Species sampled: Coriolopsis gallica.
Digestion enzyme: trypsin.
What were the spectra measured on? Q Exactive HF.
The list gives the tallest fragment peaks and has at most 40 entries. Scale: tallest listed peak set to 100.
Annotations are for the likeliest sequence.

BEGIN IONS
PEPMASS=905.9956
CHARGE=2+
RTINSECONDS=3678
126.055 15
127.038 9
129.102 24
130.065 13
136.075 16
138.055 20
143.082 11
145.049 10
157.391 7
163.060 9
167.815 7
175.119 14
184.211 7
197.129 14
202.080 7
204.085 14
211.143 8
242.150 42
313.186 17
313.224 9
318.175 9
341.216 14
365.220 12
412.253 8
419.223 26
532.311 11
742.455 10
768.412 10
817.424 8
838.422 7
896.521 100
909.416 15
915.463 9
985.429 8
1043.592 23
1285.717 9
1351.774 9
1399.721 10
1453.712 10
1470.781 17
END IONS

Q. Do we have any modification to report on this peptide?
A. Nope.

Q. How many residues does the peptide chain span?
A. Residue count: 18.

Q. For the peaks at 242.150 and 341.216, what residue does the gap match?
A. With a residue mass of 99.068, valine (V) matches the gap of 99.066.

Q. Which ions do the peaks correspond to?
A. 896.521 y9+ | 242.150 b3+ | 419.223 y4+ | 129.102 y1-H2O+ | 1043.592 y10+ | 1470.781 y14+ | 341.216 b4+ | 365.220 internal PGPL | 143.082 b2+ | 532.311 y5+ | 1453.712 y14-NH3+ | 742.455 y7+ | 768.412 b8+ | 1399.721 y13+ | 915.463 b9+ | 1285.717 y12+ | 318.175 y3+ | 313.224 a4+ | 211.143 internal PL | 412.253 b5+

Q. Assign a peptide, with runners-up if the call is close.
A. AAVVANNQFPGPLITGNK
Confidence: near certain

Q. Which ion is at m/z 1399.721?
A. The identity of the m/z 1399.721 peak is y13+: the last 13 residues (NNQFPGPLITGNK), charge 1+.

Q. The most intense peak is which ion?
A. The m/z 896.521 peak is y9+, meaning the last 9 residues (PGPLITGNK), charge 1+.

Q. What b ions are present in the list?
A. b2, b3, b4, b5, b8 and b9.

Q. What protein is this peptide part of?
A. laccase (Lac2, C5IXN8), residues 46 to 63; number of other genes with the same peptide: 1.